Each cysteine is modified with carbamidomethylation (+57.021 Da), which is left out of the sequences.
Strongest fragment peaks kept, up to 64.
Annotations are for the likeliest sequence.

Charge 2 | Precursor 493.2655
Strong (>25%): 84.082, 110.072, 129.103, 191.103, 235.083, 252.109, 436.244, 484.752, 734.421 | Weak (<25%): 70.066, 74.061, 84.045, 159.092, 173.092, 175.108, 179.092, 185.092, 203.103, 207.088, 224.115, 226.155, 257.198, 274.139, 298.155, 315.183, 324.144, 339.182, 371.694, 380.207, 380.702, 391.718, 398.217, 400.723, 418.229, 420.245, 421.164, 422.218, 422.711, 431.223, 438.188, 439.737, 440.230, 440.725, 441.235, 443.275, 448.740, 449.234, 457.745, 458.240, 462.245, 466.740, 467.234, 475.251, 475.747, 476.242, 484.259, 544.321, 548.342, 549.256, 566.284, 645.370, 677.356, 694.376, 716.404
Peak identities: 191.103 y2 +TA | 420.245 y4 +KT | 548.342 y5 +K | 734.421 y6 +W | 436.244 y7++ +H | 252.109 b2 +NH | 438.188 b3 +W | 566.284 b4 +K | 694.376 b5 +K | 398.217 b6++ +T | 448.740 b7++ +T | 173.092 y2-H2O | 274.139 y3-H2O | 716.404 y6-H2O | 235.083 b2-NH3 | 421.164 b3-NH3 | 549.256 b4-NH3 | 677.356 b5-NH3 | 339.182 b5-NH3++ | 439.737 b7-H2O++ | 440.230 b7-NH3++ | 224.115 a2 | 484.259 prec-H2O++ | 484.752 prec-NH3++ | 175.108 int TT-CO | 185.092 int TT-H2O | 203.103 int TT | 257.198 int KK | 315.183 int WK | 324.144 int HW | 443.275 int WKK | 544.321 int WKKT | 74.061 T immonium | 84.082 K-NH3 immonium | 110.072 H immonium | 159.092 W immonium
Assignment: NHWKKTTA
Confidence: high, 99%
Monoisotopic mass: 984.5141 Da | Matched intensity: 69% | Cleavages seen: 7 of 7 | Protein's organism: Homo sapiens

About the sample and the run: The sample is from Homo sapiens. Conditions of this sample: material: glioblastoma cell line cells. Ion dissociation was performed by HCD.